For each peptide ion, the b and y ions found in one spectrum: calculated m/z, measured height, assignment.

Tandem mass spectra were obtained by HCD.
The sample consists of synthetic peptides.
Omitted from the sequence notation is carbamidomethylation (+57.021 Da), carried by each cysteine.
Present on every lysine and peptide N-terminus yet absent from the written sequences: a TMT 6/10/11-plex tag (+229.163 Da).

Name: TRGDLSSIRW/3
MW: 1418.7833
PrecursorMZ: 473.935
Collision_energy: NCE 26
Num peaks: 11
205.097 70 y1
244.163 60 b2++
330.187 999 b4++
361.198 20 y2
386.729 70 b5++
430.245 60 b6++
530.303 130 b8++
561.314 160 y4
648.346 320 y5
761.430 589 y6
933.479 40 y8

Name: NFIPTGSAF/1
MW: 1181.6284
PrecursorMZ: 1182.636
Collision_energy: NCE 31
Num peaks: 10
344.213 160 b1
491.282 869 b2
579.277 160 y6
604.366 999 b3
692.361 20 y7
701.418 10 b4
802.466 50 b5
859.488 40 b6
946.520 90 b7
1017.557 60 b8

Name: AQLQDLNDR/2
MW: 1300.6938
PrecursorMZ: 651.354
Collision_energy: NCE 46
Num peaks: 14
175.119 999 y1
290.146 100 y2
301.207 480 b1
404.189 70 y3
429.266 819 b2
517.273 569 y4
542.350 290 b3
632.300 60 y5
670.409 120 b4
760.358 40 y6
785.435 410 b5
873.442 50 y7
898.520 10 b6
1001.501 30 y8

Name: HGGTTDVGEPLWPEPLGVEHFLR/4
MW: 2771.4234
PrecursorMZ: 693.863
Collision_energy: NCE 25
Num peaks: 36
175.119 30 y1
286.669 10 y4++
291.664 30 b4++
342.187 30 b5++
367.229 40 b1
399.701 989 b6++
424.251 20 b2
449.235 290 b7++
477.746 470 b8++
481.272 20 b3
534.303 420 y9++
542.267 609 b9++
563.975 410 y14+++
572.330 50 y4
582.320 50 b4
590.793 260 b10++
598.825 20 y10++
647.335 999 b11++
683.367 70 b5
701.373 30 y5
740.375 639 b12++
796.933 40 y13++
798.394 290 b6
845.459 549 y14++
857.463 80 y7
897.463 170 b7
909.981 20 y15++
938.491 100 y16++
954.484 90 b8
970.547 20 y8
988.025 20 y17++
1067.600 200 y9
1083.527 490 b9
1196.642 20 y10
1293.695 370 y11
1479.774 30 y12

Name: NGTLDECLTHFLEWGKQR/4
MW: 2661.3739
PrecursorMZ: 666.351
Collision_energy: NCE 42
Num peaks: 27
175.119 270 y1
303.178 40 y2
344.213 140 b1
359.232 50 y4++
401.235 170 b2
452.272 370 y5++
477.268 130 y9+++
502.282 719 b3
510.951 50 y10+++
516.793 150 y6++
573.335 460 y7++
615.366 420 b4
646.869 809 y8++
715.399 390 y9++
717.457 100 y4
730.393 999 b5
765.923 300 y10++
822.465 110 y11++
859.436 519 b6
902.480 60 y12++
903.536 180 y5
1019.467 240 b7
1032.579 140 y6
1132.551 50 b8
1145.663 90 y7
1233.598 50 b9
1292.731 110 y8

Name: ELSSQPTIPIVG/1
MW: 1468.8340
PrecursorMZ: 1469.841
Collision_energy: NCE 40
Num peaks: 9
175.108 20 y2
359.213 999 b1
385.245 40 y4
472.297 539 b2
559.329 629 b3
646.361 480 b4
774.419 629 b5
871.472 60 b6
972.520 90 b7

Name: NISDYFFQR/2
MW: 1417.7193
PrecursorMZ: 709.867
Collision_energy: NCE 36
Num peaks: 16
175.119 360 y1
303.178 50 y2
344.213 370 b1
450.246 40 y3
457.297 160 b2
544.329 80 b3
597.314 50 y4
659.356 999 b4
760.378 969 y5
822.419 679 b5
875.405 70 y6
962.437 240 y7
969.488 490 b6
1075.521 160 y8
1116.556 130 b7
1244.615 130 b8